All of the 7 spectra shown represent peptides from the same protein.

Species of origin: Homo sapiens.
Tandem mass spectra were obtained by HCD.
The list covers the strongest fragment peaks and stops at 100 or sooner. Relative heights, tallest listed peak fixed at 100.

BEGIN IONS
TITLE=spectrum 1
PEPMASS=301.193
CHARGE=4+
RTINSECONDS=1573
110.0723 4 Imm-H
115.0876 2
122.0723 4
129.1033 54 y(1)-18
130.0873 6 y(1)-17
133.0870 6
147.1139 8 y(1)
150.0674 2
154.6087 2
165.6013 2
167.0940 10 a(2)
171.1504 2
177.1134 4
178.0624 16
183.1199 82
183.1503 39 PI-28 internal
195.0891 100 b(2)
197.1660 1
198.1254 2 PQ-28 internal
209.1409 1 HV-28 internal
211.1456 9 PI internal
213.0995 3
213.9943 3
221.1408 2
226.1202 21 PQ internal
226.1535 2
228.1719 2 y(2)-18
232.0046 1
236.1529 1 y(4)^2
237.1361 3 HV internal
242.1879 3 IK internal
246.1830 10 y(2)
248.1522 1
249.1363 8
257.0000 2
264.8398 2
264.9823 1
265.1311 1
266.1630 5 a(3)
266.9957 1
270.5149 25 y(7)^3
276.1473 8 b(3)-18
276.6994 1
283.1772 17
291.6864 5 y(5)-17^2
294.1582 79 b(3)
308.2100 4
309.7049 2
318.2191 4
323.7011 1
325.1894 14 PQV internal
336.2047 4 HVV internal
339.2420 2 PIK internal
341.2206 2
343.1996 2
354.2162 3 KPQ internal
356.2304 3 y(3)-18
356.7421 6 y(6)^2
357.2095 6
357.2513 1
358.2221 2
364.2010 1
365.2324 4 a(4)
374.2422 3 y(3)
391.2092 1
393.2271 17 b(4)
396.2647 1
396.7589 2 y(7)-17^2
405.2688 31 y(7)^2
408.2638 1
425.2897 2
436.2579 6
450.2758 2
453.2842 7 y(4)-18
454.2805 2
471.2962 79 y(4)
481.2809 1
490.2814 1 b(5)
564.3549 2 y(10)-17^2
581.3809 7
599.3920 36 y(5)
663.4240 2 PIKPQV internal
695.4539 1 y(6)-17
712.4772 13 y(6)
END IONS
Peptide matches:
1. GHVVPIKPQVK (secure)

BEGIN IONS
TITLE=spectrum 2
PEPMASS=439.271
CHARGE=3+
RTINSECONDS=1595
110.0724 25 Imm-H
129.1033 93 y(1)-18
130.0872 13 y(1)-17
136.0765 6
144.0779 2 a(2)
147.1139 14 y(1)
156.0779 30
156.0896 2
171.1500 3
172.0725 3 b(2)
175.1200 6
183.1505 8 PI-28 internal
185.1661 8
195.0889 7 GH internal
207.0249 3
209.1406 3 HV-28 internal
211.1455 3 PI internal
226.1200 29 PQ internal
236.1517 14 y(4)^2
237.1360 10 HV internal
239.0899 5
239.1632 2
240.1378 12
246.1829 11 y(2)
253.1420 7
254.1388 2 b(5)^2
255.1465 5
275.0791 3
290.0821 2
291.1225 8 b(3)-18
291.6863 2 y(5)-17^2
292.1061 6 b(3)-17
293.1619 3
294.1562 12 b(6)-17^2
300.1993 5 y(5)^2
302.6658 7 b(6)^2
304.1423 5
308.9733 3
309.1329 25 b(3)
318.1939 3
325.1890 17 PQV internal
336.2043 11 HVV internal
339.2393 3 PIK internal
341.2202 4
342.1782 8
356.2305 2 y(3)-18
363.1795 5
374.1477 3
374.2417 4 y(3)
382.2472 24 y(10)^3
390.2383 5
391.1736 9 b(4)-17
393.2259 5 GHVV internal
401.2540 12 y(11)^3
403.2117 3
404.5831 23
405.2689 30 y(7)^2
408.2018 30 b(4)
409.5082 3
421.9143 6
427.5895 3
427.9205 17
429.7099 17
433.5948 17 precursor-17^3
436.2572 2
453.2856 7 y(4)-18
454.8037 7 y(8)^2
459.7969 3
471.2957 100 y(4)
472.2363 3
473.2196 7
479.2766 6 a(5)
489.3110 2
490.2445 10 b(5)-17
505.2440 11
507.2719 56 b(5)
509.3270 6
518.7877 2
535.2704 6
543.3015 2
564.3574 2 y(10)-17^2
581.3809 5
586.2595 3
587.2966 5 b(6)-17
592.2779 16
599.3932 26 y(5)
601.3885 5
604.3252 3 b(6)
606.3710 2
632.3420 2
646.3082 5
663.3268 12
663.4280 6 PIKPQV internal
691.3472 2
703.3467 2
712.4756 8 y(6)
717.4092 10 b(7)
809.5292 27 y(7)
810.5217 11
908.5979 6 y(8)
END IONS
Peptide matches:
1. NGHVVPIKPQVK (secure)
Another precursor seems to contribute: QGVSYSVH (2+, m/z 438.72): 156.08 = y(1), 255.15 = y(2), 342.18 = y(3), 505.24 = y(4), 592.28 = y(5), 691.35 = y(6)

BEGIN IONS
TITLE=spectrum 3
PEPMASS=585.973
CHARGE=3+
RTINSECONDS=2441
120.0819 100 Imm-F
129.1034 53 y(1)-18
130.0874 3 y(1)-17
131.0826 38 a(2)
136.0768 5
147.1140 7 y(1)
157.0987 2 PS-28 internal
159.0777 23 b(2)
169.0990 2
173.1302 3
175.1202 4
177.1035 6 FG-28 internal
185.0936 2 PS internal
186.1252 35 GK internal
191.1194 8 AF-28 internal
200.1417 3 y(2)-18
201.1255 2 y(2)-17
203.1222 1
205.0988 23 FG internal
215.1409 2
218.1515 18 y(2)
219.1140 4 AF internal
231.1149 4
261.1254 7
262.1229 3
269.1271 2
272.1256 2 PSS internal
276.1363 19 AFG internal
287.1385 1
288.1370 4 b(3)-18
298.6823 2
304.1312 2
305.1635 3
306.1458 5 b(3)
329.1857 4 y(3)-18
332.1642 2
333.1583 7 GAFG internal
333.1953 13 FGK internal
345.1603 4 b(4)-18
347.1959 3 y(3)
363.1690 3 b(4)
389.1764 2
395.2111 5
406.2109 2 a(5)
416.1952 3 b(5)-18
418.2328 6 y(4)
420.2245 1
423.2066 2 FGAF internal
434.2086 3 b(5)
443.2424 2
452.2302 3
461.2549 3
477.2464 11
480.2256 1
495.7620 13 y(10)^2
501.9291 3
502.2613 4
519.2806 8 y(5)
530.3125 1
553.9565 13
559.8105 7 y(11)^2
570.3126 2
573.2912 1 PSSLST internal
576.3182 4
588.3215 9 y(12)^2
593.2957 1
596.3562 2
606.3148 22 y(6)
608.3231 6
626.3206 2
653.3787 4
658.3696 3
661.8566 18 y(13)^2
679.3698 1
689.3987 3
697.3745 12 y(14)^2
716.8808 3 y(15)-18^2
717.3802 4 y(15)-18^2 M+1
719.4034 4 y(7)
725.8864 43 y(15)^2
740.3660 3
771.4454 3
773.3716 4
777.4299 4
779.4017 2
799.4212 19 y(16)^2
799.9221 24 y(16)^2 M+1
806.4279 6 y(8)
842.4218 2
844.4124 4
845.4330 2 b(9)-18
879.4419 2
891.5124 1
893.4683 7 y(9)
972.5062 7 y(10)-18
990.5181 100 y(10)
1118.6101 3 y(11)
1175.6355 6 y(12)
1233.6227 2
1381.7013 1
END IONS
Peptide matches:
1. SAFGAFGKPSSLSTAEAK (secure)

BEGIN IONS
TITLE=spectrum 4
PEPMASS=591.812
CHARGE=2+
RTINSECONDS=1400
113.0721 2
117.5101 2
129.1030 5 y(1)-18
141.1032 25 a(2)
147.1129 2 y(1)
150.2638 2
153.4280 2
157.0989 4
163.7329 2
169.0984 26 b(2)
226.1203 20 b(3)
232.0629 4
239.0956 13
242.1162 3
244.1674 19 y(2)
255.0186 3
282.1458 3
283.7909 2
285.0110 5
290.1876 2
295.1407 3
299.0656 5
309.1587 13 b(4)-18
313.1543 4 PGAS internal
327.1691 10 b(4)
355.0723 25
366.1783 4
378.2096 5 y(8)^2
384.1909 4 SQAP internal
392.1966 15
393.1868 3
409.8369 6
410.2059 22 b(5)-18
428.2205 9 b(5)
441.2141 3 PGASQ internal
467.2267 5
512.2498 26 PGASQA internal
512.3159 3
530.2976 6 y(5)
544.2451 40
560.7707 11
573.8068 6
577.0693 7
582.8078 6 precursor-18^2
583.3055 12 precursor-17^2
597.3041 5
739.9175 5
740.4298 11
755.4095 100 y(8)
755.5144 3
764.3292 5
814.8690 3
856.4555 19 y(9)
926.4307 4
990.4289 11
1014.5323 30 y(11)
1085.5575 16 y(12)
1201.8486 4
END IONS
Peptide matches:
1. PAGTTPGASQAPK (secure)

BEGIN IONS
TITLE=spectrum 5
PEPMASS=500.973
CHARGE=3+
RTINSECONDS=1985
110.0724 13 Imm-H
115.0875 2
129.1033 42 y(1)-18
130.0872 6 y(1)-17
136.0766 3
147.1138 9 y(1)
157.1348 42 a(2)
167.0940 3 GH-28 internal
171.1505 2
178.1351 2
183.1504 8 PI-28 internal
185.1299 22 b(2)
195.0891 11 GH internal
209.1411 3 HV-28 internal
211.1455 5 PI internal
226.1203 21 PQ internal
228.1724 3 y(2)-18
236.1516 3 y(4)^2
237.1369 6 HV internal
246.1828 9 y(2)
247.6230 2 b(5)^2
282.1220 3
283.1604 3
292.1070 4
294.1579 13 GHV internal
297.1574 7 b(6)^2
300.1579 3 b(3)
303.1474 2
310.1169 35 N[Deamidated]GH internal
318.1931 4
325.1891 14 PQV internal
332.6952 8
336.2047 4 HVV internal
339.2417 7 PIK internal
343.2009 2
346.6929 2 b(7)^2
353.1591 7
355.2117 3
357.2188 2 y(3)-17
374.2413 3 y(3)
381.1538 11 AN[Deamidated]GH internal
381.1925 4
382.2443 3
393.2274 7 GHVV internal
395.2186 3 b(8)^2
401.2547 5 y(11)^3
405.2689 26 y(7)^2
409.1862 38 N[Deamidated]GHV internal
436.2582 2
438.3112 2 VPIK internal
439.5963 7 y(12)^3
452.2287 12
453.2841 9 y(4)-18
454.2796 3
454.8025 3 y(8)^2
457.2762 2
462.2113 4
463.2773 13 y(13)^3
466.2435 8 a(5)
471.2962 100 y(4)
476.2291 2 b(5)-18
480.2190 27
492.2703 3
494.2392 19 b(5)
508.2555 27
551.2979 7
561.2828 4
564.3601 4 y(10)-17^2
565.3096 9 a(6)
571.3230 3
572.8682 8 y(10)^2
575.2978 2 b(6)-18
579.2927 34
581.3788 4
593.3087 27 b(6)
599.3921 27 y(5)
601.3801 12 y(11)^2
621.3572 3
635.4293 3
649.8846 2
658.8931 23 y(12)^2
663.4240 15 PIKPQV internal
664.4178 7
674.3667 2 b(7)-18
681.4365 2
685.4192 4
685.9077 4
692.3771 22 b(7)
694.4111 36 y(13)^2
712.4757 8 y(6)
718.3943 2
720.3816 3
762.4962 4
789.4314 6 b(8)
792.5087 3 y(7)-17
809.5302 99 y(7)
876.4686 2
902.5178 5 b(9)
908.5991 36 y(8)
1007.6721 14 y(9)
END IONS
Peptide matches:
1. LAN[Deamidated]GHVVPIKPQVK (secure)

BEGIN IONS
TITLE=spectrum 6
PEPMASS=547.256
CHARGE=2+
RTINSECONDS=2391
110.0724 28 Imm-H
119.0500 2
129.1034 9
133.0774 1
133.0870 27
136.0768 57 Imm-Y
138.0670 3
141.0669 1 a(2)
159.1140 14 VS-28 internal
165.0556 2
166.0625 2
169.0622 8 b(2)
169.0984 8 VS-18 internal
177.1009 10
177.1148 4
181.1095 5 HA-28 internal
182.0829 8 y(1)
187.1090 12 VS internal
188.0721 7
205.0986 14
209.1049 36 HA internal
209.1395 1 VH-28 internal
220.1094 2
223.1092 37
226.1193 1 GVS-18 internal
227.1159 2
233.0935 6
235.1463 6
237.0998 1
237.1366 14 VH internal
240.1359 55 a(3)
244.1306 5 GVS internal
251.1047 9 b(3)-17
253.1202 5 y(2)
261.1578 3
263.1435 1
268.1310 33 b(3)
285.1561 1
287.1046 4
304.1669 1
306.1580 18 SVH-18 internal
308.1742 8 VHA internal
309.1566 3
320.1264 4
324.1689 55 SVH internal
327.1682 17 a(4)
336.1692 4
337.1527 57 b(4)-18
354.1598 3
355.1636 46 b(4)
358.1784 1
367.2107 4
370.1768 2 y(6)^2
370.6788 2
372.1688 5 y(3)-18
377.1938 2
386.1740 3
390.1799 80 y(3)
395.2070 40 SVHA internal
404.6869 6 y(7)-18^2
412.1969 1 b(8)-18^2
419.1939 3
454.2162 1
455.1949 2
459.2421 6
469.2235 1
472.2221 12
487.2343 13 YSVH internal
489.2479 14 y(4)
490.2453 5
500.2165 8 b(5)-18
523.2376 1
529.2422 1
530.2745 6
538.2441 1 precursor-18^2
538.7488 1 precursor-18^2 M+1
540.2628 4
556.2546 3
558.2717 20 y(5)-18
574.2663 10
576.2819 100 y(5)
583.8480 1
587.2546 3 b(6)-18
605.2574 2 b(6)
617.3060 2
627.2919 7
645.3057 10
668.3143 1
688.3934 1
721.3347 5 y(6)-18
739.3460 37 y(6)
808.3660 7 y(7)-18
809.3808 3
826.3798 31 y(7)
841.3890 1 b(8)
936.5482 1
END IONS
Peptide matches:
1. [Gln->pyro-Glu]-QGVSYSVHAY (secure)

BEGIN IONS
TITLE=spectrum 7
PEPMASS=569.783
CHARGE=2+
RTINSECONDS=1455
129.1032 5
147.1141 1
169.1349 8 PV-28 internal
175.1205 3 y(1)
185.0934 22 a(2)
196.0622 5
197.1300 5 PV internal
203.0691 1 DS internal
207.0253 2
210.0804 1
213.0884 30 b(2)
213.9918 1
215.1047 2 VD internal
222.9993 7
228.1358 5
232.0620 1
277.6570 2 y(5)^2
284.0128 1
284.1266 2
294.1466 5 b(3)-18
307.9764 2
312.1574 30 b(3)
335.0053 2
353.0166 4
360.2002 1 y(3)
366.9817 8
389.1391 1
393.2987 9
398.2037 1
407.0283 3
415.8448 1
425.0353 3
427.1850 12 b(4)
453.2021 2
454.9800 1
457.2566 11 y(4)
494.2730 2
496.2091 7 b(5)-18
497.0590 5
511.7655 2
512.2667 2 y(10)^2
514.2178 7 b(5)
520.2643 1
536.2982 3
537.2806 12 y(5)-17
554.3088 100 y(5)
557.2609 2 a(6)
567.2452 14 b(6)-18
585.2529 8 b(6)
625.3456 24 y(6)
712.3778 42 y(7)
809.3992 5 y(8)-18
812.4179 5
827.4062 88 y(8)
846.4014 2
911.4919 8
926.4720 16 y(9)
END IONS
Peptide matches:
1. DPVDSAPPGQR (secure)

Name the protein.
Mitotic interactor and substrate of PLK1 (MISP, Q8IVT2).

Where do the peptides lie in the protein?
QGVSYSVHAY (64-73), PAGTTPGASQAPK (220-232), LANGHVVPIKPQVK (239-252), NGHVVPIKPQVK (241-252), GHVVPIKPQVK (242-252), SAFGAFGKPSSLSTAEAK (439-456), DPVDSAPPGQR (622-632).

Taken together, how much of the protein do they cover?
Sequence coverage is 10% (66 of 679 residues).